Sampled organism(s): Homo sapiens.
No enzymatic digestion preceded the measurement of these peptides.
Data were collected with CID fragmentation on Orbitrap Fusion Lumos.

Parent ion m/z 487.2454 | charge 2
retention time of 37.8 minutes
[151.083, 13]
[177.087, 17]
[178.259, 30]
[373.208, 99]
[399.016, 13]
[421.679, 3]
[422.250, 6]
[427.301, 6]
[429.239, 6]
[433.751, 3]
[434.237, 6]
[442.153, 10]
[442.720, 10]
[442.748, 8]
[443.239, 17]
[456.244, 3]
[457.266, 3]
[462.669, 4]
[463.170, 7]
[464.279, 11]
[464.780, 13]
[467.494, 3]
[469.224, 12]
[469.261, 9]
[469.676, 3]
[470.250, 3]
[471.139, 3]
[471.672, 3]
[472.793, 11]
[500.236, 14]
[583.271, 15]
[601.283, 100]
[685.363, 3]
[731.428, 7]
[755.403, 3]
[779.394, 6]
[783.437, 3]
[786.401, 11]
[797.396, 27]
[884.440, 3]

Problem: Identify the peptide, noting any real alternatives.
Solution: {"IEQETPVSA": "99%"}

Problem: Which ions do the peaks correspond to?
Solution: 177.09 y2, 373.21 y4, 456.24 y5-H2O, 500.24 b4, 583.27 b5-H2O, 601.28 b5, 779.39 b7-H2O, 884.44 b8

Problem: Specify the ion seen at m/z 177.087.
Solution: The signal at m/z 177.087 corresponds to y2, namely the last 2 residues (SA), charge 1+.